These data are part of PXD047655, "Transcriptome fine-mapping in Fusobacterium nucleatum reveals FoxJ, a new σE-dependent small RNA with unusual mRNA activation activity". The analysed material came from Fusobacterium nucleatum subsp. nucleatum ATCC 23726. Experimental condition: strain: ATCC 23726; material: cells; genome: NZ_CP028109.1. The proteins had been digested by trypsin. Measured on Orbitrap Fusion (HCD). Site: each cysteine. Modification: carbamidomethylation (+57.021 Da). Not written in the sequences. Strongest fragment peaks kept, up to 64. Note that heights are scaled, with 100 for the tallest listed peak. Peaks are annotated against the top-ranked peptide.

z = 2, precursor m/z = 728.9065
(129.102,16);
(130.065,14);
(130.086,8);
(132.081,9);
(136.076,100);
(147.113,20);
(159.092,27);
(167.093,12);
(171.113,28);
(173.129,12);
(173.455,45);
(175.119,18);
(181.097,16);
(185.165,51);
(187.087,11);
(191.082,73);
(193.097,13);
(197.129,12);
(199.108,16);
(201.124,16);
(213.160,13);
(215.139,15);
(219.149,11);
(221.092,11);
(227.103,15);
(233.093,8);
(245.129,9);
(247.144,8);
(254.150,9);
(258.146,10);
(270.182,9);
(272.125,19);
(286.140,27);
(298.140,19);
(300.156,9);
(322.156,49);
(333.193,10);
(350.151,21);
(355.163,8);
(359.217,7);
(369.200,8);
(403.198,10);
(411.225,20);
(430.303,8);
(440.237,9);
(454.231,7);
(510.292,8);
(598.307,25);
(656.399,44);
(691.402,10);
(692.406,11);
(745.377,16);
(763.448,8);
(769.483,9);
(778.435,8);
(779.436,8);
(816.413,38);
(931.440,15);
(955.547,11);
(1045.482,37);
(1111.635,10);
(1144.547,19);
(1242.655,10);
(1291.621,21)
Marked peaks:
y1-H2O+: 129.102
y1-NH3+: 130.086
y1+: 147.113
a2+: 171.113
b2-H2O+: 181.097
b2+: 199.108
b4+: 403.198
y4+: 430.303
y6+: 656.399
y7+: 769.483
y9+: 955.547
y11+: 1111.635
Peptide call: PTFGVDALPEALVK
Chance of being right: 0.99
Modifications: none; Calculated monoisotopic mass: 1455.7973 Da; Matched intensity: 17%; Precursor neutral mass: 1455.798 Da; Specificity: one end was not made by the enzyme; Residues the ladder does not order: P1-T2, D6-A7, P9-E10, A11-V13